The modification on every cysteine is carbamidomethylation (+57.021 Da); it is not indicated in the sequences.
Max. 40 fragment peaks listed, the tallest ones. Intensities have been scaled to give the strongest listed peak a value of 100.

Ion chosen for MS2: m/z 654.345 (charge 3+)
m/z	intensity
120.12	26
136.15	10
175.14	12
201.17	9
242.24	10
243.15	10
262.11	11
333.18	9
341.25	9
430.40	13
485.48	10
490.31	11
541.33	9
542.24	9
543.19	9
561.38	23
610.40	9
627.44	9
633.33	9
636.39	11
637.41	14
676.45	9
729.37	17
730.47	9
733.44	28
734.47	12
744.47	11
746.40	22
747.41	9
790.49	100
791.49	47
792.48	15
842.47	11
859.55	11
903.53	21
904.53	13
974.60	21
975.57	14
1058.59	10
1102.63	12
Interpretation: FNAWNLLQALGGDATTLR
Conf.: near certain
Mods: none; Elemental formula: C88H137N25O26; Calculated monoisotopic mass: 1960.0167 Da; Matched intensity: 76%; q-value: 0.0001; Organism: Exaiptasia diaphana; Observed mass: 1960.013 Da; Residues whose order the peaks leave open: F1-N2, W4-N5, T15-L17
Matched peaks: 120.12 is imm(F), 175.14 is y1, 262.11 is b2, 333.18 is b3, 430.40 is b7 2+, 490.31 is y4, 561.38 is y5, 633.33 is b5, 676.45 is y6, 729.37 is b6-NH3, 730.47 is b6-NH3 isotope, 733.44 is y7, 734.47 is y7 isotope, 746.40 is b6, 747.41 is b6 isotope, 790.49 is y8, 791.49 is y8 isotope, 842.47 is b7-NH3, 859.55 is b7, 903.53 is y9, 904.53 is y9 isotope, 974.60 is y10, 975.57 is y10 isotope, 1058.59 is b9, 1102.63 is y11

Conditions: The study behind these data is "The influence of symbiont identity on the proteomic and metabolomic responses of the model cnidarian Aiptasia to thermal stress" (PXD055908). The biological material was derived from Exaiptasia diaphana. Sample details: material: host tissue fraction (symbionts removed). Protease: trypsin. Note that the data were acquired on Orbitrap Fusion Lumos with HCD fragmentation. Fragments were measured at unit resolution, so match them within 0.5 m/z.